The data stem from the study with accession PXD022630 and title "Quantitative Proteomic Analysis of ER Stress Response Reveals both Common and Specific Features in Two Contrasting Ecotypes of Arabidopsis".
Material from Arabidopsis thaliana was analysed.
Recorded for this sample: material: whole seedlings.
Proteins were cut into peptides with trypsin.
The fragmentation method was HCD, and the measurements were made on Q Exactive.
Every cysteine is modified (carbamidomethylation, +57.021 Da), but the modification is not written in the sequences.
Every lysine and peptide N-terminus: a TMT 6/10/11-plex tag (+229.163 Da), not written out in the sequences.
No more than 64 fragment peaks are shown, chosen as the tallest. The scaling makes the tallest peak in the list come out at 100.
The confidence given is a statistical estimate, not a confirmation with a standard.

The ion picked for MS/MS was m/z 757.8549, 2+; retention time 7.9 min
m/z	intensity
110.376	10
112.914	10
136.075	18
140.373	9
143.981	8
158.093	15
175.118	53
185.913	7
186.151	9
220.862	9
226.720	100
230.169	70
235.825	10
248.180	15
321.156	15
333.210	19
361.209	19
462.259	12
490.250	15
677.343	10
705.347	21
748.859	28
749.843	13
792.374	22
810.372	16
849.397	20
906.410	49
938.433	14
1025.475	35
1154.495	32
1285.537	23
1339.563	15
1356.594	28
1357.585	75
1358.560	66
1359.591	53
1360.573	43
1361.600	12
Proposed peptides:
1. MESQSGGPSSYR (confidence 99%)
Formula: C59[13C]4H100N17[15N]O23S; Theoretical neutral mass: 1513.7034 Da; Intensity explained: 48%; Bond coverage: 8 of 11; Residues whose order the peaks leave open: P8-Y11
Interpreted peaks:
136.075,imm Y
158.093,y1-NH3
175.118,y1
230.169,cleaved tag
321.156,y2-NH3
333.210,a1
361.209,b1
462.259,a2
490.250,b2
677.343,a4
705.347,b4
748.859,precursor-H2O++
792.374,b5
810.372,y8
849.397,b6
906.410,b7
938.433,y9
1025.475,y10
1154.495,y11